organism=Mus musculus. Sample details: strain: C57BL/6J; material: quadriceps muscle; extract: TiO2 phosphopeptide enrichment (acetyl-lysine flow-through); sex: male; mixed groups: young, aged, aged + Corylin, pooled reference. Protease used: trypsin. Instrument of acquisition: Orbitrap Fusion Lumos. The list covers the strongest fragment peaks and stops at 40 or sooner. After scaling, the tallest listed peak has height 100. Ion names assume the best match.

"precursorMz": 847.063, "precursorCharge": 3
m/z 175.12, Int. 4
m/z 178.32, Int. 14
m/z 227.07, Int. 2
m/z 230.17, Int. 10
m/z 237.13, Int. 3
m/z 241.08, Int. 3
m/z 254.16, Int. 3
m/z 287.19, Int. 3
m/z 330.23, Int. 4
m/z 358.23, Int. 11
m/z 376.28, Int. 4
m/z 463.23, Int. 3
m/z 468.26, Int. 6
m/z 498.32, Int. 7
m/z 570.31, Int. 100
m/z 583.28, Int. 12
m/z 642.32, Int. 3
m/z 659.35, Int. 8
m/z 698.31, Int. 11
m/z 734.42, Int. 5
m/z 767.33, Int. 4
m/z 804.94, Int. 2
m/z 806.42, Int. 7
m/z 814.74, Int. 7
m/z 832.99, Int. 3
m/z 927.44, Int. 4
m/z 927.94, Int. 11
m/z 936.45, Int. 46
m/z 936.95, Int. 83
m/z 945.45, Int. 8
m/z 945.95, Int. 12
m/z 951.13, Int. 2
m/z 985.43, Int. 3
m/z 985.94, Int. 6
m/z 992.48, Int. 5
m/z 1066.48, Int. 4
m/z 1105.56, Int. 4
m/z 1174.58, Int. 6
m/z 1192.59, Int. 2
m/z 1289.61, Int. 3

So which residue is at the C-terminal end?
R (arginine).

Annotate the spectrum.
{"570.31": "b4", "936.95": "y17-H3PO4++ iso1", "936.45": "y17-H3PO4++", "583.28": "int(PRVDD)", "358.23": "b2", "698.31": "int(PRVDDD)", "230.17": "whole tag", "659.35": "y6", "806.42": "y7", "468.26": "int(DPRV)", "1174.58": "y11-H3PO4", "985.94": "y17++ iso1", "992.48": "y9", "330.23": "a2", "175.12": "y1", "1105.56": "y10", "287.19": "b1", "254.16": "int(PR)", "1289.61": "y12-H3PO4", "985.43": "y17++", "463.23": "y4", "642.32": "y6-NH3"}

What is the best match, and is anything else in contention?
1. (tmt)-GAPDPRVDDDS(ph)LGEFPVSNSR (prob. 0.99)

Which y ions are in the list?
y1, y4, y6, y7, y9, y10 and y17.

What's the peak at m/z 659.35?
For m/z 659.35, the assignment is y6: the last 6 residues (PVSNSR), charge 1+.